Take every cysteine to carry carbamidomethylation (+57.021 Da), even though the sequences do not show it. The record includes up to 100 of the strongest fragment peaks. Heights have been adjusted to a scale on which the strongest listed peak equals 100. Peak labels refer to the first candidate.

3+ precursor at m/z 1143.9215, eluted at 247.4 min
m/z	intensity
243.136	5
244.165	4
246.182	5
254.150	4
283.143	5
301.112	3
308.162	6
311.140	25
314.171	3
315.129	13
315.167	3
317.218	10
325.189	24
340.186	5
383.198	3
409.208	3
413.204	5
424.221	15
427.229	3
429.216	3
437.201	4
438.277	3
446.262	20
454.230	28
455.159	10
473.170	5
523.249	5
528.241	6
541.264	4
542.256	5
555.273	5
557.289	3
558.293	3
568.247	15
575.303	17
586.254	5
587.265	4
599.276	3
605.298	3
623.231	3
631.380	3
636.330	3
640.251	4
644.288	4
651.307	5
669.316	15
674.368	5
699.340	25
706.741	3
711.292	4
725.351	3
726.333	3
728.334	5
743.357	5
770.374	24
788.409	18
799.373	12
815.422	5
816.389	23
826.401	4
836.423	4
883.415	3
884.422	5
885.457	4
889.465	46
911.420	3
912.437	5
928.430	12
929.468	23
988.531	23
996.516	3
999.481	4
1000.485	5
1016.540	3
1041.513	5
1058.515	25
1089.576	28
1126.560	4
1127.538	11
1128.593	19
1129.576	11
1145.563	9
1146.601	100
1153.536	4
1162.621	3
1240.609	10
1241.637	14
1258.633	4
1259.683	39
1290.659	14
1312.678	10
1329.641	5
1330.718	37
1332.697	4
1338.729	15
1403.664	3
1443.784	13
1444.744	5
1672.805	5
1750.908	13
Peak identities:
m/z 1146.601: y11+
m/z 889.465: y8+
m/z 1259.683: y12+
m/z 1330.718: y13+
m/z 454.230: b4+
m/z 1089.576: y10+
m/z 1058.515: b9+
m/z 325.189: b3+
m/z 929.468: b8+
m/z 816.389: b7+
m/z 988.531: y9+
m/z 446.262: y4+
m/z 1128.593: y11-H2O+
m/z 788.409: y7+
m/z 575.303: y5+
m/z 669.316: b6+
m/z 1241.637: y24-H2O++
m/z 1443.784: y14+
m/z 315.129: internal-NAE
m/z 799.373: b7-NH3+
m/z 1129.576: y11-NH3+
m/z 1127.538: b10-H2O+
m/z 317.218: y3+
m/z 1240.609: b11-H2O+
m/z 1145.563: b10+
m/z 308.162: b3-NH3+
m/z 340.186: internal-PIE
m/z 674.368: y6+
m/z 1444.744: y27++
m/z 243.136: internal-IE
m/z 555.273: internal-PIESQ
m/z 912.437: b8-NH3+
m/z 651.307: b6-H2O+
m/z 523.249: b5-H2O+
m/z 246.182: y2+
m/z 541.264: b5+
m/z 437.201: b4-NH3+
m/z 1258.633: b11+
m/z 301.112: internal-ADN
m/z 315.167: internal-VTN
m/z 558.293: y5-H2O+ isotope
m/z 314.171: internal-AEI
m/z 557.289: y5-H2O+
Proposed sequence: NPIESQFLESLADNLNAEIALGTVTNVEEAVK as its M+1 isotope, 0.85
PTMs: none
Cleavages seen: 22 of 31
Taxon: Homo sapiens
Neutral mass: 3428.743 Da (M+1 peak)
Order taken from the database: N1-I3, A12-E18, V31-K32

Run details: The biological source of the sample is Homo sapiens. Conditions of this sample: material: cell line; strain: OVCAR3. Cleavage enzyme: trypsin. The spectra were recorded with HCD fragmentation.